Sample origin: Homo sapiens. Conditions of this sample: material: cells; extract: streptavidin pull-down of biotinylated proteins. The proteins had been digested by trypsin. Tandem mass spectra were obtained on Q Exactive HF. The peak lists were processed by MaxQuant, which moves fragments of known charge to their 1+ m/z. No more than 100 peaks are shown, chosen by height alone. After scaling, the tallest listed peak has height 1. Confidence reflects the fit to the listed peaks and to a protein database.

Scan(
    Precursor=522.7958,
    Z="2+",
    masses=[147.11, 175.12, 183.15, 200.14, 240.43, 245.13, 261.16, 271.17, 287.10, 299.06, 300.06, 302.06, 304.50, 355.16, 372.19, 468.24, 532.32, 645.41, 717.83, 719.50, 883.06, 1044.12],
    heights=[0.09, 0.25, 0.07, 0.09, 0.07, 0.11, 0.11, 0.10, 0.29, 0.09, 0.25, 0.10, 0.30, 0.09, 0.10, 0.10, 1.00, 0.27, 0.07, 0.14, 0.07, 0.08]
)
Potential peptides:
1. GDNLLPFLR (fairly high)
PTMs: none | Calculated mass: 1043.5764 Da | Precursor error: +0.6 ppm | Explained intensity: 56% | Cleavages seen: 4 of 8 | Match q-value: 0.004 | Taxon: Homo sapiens | Neutral mass: 1043.577 Da | Order not shown by the fragments: G1-N3, P6-L8
What each peak is: y1 (175.12); y4 (532.32); y5 (645.41); b3 (287.10); y2-NH3 (271.17); PF internal (245.13); FL internal (261.16)